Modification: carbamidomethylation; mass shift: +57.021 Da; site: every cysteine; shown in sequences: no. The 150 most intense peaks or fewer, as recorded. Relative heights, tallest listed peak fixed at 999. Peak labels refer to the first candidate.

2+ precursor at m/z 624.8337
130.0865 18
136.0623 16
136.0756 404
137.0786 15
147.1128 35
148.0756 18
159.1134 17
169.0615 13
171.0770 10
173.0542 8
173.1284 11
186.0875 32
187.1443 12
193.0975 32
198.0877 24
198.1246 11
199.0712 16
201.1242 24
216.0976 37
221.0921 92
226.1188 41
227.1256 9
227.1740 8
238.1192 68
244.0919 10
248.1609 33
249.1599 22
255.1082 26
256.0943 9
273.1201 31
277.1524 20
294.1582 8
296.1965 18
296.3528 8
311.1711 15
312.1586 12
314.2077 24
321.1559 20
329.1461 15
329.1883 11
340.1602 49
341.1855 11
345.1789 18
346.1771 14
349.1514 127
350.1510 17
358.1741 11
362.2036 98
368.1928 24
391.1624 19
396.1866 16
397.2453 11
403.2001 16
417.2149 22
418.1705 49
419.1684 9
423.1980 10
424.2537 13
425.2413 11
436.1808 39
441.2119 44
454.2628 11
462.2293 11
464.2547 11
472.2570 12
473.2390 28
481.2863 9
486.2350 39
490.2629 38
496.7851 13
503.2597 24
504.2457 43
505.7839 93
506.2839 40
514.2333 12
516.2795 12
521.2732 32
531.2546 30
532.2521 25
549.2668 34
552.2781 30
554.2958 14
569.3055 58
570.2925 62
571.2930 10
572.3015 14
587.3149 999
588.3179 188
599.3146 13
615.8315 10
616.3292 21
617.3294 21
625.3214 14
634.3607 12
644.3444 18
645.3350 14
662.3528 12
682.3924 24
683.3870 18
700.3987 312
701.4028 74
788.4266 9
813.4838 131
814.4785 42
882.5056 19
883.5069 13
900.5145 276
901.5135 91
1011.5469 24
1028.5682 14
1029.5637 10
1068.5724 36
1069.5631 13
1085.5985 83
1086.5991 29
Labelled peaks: 130.09 is y1-17; 136.08 is immonium Y; 137.08 is immonium Y+i; 147.11 is y1; 173.13 is internal SL-28; 186.09 is internal GQ; 193.10 is a2; 198.09 is internal QS-18; 198.12 is internal PQ-28; 201.12 is internal SL; 216.10 is internal QS; 221.09 is b2; 226.12 is internal PQ; 227.17 is internal LL; 248.16 is y2; 255.11 is internal GQS-18; 273.12 is internal GQS; 294.16 is y5^2; 296.20 is internal SLL-18; 314.21 is internal SLL; 321.16 is a3; 340.16 is internal PQN; 345.18 is y3-17; 349.15 is b3; 362.20 is y3; 418.17 is b4-18; 436.18 is b4; 441.21 is internal PQNT; 473.24 is y4-17; 490.26 is y4; 505.78 is y9-18^2; 506.28 is y9-18^2+i; 521.27 is a5; 531.25 is b5-18; 549.27 is b5; 569.31 is y5-18; 570.29 is y5-17; 571.29 is y5-17+i; 587.31 is y5; 588.32 is y5+i; 615.83 is prec-18^2; 634.36 is a6; 644.34 is b6-18; 662.35 is b6; 682.39 is y6-18; 700.40 is y6; 701.40 is y6+i; 813.48 is y7; 882.51 is y8-18; 883.51 is y8-18+i; 900.51 is y8; 901.51 is y8+i; 1011.55 is y9-17; 1028.57 is y9; 1029.56 is y9+i; 1068.57 is y10-17; 1085.60 is y10; 1086.60 is y10+i
Peptide matches:
  YGQSLLPQNTK, 99%
Mods: none
Chemical formula: C55H89N15O18
Backbone bonds with an ion: 10 of 10
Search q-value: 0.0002
Protein: Uncharacterized protein (RvY_00265-1, A0A1D1UC82)
Measured neutral mass: 1247.653 Da

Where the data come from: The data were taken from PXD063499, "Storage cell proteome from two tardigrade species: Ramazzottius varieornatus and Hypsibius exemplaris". Species in the dataset: Ramazzottius varieornatus and Hypsibius exemplaris. Recorded for this sample: material: storage cells; treatment: starved 48 h. Peptides were generated by digestion with trypsin. Instrument = Orbitrap Exploris 480; fragmentation = HCD.